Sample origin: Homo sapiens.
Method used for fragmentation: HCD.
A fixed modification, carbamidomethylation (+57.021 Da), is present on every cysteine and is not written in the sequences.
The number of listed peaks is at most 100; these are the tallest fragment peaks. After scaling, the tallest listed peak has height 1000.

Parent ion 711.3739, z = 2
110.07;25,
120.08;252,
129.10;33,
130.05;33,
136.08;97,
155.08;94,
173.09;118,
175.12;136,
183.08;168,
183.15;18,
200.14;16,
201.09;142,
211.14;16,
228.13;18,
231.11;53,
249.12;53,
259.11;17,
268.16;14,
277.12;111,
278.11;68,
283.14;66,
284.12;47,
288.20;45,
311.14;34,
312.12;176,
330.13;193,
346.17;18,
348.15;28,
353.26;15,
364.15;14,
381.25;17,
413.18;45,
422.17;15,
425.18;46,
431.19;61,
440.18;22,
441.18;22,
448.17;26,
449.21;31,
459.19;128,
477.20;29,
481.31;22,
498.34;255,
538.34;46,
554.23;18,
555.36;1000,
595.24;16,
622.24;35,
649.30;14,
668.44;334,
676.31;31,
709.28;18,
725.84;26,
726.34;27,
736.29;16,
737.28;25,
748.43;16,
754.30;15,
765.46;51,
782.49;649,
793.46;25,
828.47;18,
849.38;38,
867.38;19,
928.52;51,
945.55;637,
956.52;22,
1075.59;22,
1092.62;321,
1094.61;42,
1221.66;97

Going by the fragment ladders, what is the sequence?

Precursor (2+) at m/z 711.3739: neutral mass 1420.733 Da.

y ladder, starting at 19.018 for water plus a proton, read from the C-terminus:
y1 175.12: +156.10 = R
y2 288.20: +113.08 = L/I
y4 498.34: +210.14 = tentatively L/I + P, order unknown
y5 555.36: +57.02 = G
y6 668.44: +113.08 = L/I
y7 782.49: +114.05 = N
y8 945.55: +163.06 = Y
y9 1092.62: +147.07 = F
y10 1221.66: +129.04 = E
From the last y ion to the whole peptide (MH+): 200.08 = tentatively A + E, order unknown

The b ladder begins at 1.007 (a proton) and is read from the N-terminus:
b2 201.09: +200.08 = tentatively A + E, order unknown
b3 330.13: +129.04 = E
b4 477.20: +147.07 = F
b6 754.30: +277.10 = tentatively N + Y, order unknown
b7 867.38: +113.08 = L/I

Result: <200.08>EFYNLG<210.14>LR, incomplete where a mass is shown. Each L may be isoleucine.

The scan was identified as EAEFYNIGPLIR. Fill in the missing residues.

Gap 200.08 -> EA (200.080)
Gap 210.14 -> PL (210.137)
Whole peptide: calculated 1420.735 Da, measured 1420.733.

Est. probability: 0.99
Fragment ions:
mz,ion
175.12,y1
288.20,y2
498.34,y4
555.36,y5
668.44,y6
782.49,y7
945.55,y8
1092.62,y9
1221.66,y10
201.09,b2
330.13,b3
477.20,b4
754.30,b6
867.38,b7
481.31,y4-NH3
538.34,y5-NH3
765.46,y7-NH3
928.52,y8-NH3
1075.59,y9-NH3
183.08,b2-H2O
312.12,b3-H2O
459.19,b4-H2O
736.29,b6-H2O
737.28,b6-NH3
849.38,b7-H2O
173.09,a2
449.21,a4
155.08,int. GP
183.15,int. PL-CO
200.14,int. NI-CO
211.14,int. PL
228.13,int. NI
249.12,int. EF-CO
259.11,int. EF-H2O
268.16,int. IGP
277.12,int. EF
278.11,int. YN
283.14,int. FY-CO
311.14,int. FY
348.15,int. AEF
381.25,int. IGPL
422.17,int. EFY-H2O
425.18,int. FYN
440.18,int. EFY
554.23,int. EFYN
120.08,immonium F
136.08,immonium Y